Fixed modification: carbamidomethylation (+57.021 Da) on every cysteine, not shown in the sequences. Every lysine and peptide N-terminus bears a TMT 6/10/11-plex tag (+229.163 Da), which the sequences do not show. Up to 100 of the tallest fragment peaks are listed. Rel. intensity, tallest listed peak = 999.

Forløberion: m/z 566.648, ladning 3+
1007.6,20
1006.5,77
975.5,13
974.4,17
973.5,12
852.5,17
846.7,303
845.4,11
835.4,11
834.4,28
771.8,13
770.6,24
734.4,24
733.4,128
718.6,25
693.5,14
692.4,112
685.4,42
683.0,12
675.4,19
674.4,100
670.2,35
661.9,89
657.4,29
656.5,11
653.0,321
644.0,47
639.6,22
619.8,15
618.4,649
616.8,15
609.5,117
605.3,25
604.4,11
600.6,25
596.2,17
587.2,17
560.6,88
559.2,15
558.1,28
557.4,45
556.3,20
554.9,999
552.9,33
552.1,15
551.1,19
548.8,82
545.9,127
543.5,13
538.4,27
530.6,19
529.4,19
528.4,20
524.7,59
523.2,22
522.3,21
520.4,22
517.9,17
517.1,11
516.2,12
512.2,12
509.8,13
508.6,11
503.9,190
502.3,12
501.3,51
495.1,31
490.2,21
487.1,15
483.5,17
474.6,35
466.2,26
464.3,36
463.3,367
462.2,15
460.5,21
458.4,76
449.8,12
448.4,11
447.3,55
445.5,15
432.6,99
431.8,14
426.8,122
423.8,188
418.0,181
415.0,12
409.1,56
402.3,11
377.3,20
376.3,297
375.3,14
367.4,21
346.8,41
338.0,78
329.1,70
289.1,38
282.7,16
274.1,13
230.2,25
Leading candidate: FLDQLCQTSK (very high, 99%)
Molecular formula: C69[13C]8H126N16[15N]2O22S | Monoisotopic mass: 1696.9224 Da | Intensity explained: 52% | Cleavages seen: 7 of 9 | Protein match: Endoplasmic oxidoreductin-1 (ERO1, Q03103) | Measured neutral mass: 1696.922 Da | Order taken from the database: F1-L2, Q7-T8
Fragment ions: 376.3 is y1, 418.0 is y5-H2O^2, 423.8 is b5^2, 426.8 is y5^2, 463.3 is y2, 464.3 is y2+i, 490.2 is b2, 503.9 is b6^2, 560.6 is prec-H2O^3, 605.3 is b3, 609.5 is b8-H2O^2, 618.4 is b8^2, 653.0 is b9-H2O^2, 674.4 is y4-H2O, 675.4 is y4-H2O+i, 692.4 is y4, 693.5 is y4+i, 733.4 is b4, 734.4 is b4+i, 834.4 is y5-H2O, 835.4 is y5-H2O+i, 846.7 is b5, 1006.5 is b6, 1007.6 is b6+i

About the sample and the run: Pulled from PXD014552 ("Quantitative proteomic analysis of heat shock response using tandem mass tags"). Sampled organism(s): Saccharomyces cerevisiae. Conditions of this sample: run type: fraction series; method: TMT 2-plex, multinotch SPS-MS3, Orbitrap Fusion; fraction: super-fraction 11. Fragments were measured at unit resolution, so match them within 0.5 m/z.